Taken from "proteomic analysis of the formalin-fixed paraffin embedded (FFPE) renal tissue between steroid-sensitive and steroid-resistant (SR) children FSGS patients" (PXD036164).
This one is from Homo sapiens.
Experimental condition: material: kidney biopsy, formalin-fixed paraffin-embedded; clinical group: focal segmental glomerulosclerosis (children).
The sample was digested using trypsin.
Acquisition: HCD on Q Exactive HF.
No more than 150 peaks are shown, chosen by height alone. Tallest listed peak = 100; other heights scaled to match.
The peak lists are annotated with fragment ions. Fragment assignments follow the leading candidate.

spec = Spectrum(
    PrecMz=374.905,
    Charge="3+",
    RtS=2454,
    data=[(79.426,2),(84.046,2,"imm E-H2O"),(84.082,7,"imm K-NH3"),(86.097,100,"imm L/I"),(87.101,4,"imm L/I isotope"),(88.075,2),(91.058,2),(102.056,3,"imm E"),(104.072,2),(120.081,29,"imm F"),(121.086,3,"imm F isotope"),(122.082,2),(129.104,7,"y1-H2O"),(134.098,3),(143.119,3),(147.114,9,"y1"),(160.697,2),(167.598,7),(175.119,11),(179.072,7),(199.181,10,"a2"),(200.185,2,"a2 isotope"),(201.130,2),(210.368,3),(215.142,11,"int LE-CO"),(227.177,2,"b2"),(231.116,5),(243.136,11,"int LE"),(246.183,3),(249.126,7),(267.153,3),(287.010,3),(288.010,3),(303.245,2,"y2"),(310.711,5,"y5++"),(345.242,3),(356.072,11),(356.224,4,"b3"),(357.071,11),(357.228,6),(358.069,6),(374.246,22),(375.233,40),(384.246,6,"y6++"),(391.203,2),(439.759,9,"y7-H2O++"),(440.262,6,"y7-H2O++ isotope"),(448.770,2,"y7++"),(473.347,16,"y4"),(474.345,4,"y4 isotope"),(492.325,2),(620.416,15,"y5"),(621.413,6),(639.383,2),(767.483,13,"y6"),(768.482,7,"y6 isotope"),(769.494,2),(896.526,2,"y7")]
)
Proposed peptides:
1. ILEFFGLK(+28.03)K 90%
Modified residues: dimethylation on K8; Chemical formula: C57H91N11O12; Bond coverage: 6 of 8; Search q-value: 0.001; Species: Homo sapiens; Neutral mass: 1121.693 Da; Order taken from the database: G6-L7